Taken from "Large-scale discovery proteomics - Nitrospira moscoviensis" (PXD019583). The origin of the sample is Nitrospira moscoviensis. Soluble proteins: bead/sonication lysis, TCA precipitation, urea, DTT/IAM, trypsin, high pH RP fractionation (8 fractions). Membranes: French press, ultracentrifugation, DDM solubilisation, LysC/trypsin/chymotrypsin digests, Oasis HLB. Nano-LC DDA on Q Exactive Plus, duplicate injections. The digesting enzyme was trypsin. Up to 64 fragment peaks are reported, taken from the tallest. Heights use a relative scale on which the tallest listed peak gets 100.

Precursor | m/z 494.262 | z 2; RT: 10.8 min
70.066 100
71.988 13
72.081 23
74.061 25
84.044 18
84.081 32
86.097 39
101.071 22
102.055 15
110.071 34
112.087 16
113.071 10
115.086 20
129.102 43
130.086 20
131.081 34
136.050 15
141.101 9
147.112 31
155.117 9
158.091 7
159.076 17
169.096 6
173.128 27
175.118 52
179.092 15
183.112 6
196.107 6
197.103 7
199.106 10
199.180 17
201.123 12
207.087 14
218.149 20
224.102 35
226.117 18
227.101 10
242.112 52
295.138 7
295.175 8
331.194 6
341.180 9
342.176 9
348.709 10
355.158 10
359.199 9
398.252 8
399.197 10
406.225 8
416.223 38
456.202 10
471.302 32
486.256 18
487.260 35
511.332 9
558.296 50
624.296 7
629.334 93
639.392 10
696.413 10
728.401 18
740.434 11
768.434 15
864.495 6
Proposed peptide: GTTVAAAGPSR (confident, 99%)
Modifications: none
Monoisotopic mass: 986.5145 Da
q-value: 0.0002
Taxon: Nitrospira moscoviensis
Order not fixed by the main ion series: G1-T2, V4-A5, P9-S10
Fragment assignments:
70.066 100 immonium P
71.988 13 ?
72.081 23 immonium V
74.061 25 immonium T
84.044 18 ?
84.081 32 ?
86.097 39 ?
101.071 22 ?
102.055 15 ?
110.071 34 ?
112.087 16 immonium R-NH3
113.071 10 ?
115.086 20 ?
129.102 43 ?
130.086 20 ?
131.081 34 a(2)
136.050 15 ?
141.101 9 ?
147.112 31 ?
155.117 9 ?
158.091 7 y(1)-NH3
159.076 17 b(2)
169.096 6 ?
173.128 27 internal TV-CO
175.118 52 y(1)
179.092 15 ?
183.112 6 internal TV-H2O
196.107 6 ?
197.103 7 ?
199.106 10 ?
199.180 17 ?
201.123 12 internal TV
207.087 14 ?
218.149 20 ?
224.102 35 ?
226.117 18 internal AGP
227.101 10 ?
242.112 52 b(3)-H2O
295.138 7 ?
295.175 8 ?
331.194 6 ?
341.180 9 b(4)-H2O
342.176 9 y(3)-NH3
348.709 10 ?
355.158 10 ?
359.199 9 y(3)
398.252 8 ?
399.197 10 y(4)-NH3
406.225 8 y(9)-H2O²⁺
416.223 38 y(4)
456.202 10 ?
471.302 32 ?
486.256 18 ?
487.260 35 y(5)
511.332 9 ?
558.296 50 y(6)
624.296 7 ?
629.334 93 ?
639.392 10 ?
696.413 10 ?
728.401 18 y(8)
740.434 11 ?
768.434 15 ?
864.495 6 ?
Probable second peptide in the scan: RLQLQEAK, charge 2, m/z 493.29; its peaks: y(1) 147.112, y(2) 218.149, b(3) 398.252, b(4) 511.332, b(5) 639.392, b(6) 768.434